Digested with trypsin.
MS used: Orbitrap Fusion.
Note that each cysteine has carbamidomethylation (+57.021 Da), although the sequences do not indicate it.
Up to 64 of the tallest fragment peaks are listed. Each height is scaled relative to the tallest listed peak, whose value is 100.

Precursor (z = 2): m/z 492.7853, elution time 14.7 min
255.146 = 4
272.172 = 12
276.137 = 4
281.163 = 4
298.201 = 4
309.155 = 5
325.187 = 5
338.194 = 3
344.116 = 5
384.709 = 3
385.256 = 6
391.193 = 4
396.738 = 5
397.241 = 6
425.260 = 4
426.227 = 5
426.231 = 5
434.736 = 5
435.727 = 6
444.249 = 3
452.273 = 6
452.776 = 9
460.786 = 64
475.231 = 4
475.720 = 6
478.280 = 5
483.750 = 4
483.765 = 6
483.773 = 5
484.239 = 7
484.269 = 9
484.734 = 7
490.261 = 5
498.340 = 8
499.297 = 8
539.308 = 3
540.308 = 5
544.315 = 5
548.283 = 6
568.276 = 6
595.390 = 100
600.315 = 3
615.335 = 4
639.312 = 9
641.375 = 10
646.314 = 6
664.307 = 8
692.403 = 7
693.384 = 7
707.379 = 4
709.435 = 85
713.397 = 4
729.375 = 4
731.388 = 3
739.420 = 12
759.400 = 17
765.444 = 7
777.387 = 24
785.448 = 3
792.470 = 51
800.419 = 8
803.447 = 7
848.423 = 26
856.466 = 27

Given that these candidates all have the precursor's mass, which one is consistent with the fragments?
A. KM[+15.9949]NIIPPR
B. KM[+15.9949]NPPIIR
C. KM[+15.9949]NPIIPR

C: KM[+15.9949]NPIIPR.

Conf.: confident
Annotation:
255.146	y2-17
272.172	y2
276.137	b2
298.201	y5^2+
325.187	internal NPI
385.256	y3
460.786	parent-64^2+
484.269	parent-17^2+
498.340	y4
595.390	y5
600.315	b5
692.403	y6-17
709.435	y6
713.397	b6
792.470	y7-64
856.466	y7